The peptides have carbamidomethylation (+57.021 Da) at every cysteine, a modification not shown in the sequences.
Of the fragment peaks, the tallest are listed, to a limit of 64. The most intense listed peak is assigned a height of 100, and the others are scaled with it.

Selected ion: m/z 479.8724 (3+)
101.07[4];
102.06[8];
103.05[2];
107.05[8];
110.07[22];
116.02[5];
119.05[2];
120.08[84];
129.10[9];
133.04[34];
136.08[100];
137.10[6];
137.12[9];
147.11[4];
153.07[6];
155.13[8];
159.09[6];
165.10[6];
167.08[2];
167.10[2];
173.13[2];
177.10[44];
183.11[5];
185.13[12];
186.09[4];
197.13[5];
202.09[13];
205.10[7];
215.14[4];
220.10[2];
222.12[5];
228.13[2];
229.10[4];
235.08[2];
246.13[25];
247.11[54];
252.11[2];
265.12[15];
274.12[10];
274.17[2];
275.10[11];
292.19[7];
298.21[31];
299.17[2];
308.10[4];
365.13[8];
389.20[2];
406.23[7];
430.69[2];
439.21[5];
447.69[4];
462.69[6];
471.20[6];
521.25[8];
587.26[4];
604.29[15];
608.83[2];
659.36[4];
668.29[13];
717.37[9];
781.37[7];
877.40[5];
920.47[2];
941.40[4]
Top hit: EYGFCIM[+15.9949]DNHK[+8.0142] 95%
Mods: oxidation on M7 and a heavy SILAC label on K11
Chemical formula: C55[13C]6H88N14[15N]2O20S2
Precursor mass error: +0.7 ppm
Explained intensity: 68%
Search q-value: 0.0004
From protein: DNA topoisomerase 1 (TOP1, P11387)
Location: 337-347
Order taken from the database: E1-F4
Peak annotations:
101.07[4] [?];
102.06[8] [a1];
103.05[2] [?];
107.05[8] [?];
110.07[22] [imm(H)];
116.02[5] [?];
119.05[2] [?];
120.08[84] [imm(F)];
129.10[9] [?];
133.04[34] [imm(C(cam))];
136.08[100] [imm(Y)];
137.10[6] [?];
137.12[9] [y1-H2O];
147.11[4] [?];
153.07[6] [?];
155.13[8] [y1];
159.09[6] [?];
165.10[6] [?];
167.08[2] [?];
167.10[2] [?];
173.13[2] [?];
177.10[44] [internal-GF-CO];
183.11[5] [?];
185.13[12] [?];
186.09[4] [?];
197.13[5] [?];
202.09[13] [?];
205.10[7] [internal-GF];
215.14[4] [?];
220.10[2] [?];
222.12[5] [?];
228.13[2] [?];
229.10[4] [?];
235.08[2] [?];
246.13[25] [internal-CI-CO];
247.11[54] [?];
252.11[2] [internal-NH];
265.12[15] [a2];
274.12[10] [internal-CI];
274.17[2] [y2-H2O];
275.10[11] [b2-H2O];
292.19[7] [y2];
298.21[31] [?];
299.17[2] [?];
308.10[4] [internal-FC];
365.13[8] [internal-GFC];
389.20[2] [y3-NH3];
406.23[7] [y3];
430.69[2] [?];
439.21[5] [y7-CH4SO^2];
447.69[4] [?];
462.69[6] [y7-NH3^2];
471.20[6] [y7^2];
521.25[8] [y4];
587.26[4] [?];
604.29[15] [y5-CH4SO];
608.83[2] [?];
659.36[4] [?];
668.29[13] [y5];
717.37[9] [y6-CH4SO];
781.37[7] [y6];
877.40[5] [y7-CH4SO];
920.47[2] [?];
941.40[4] [y7]

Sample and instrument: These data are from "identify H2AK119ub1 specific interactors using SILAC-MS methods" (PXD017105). The biological material was derived from Homo sapiens. The sample: strain: HEK293T; material: nuclear extract pull-down; extract: mononucleosome pull-down, in-gel digest; bait: H2AK119ub1 mononucleosome and unmodified H2A mononucleosome mixed. Digest: trypsin. For these measurements the instrument was Q Exactive and fragmentation was done by HCD.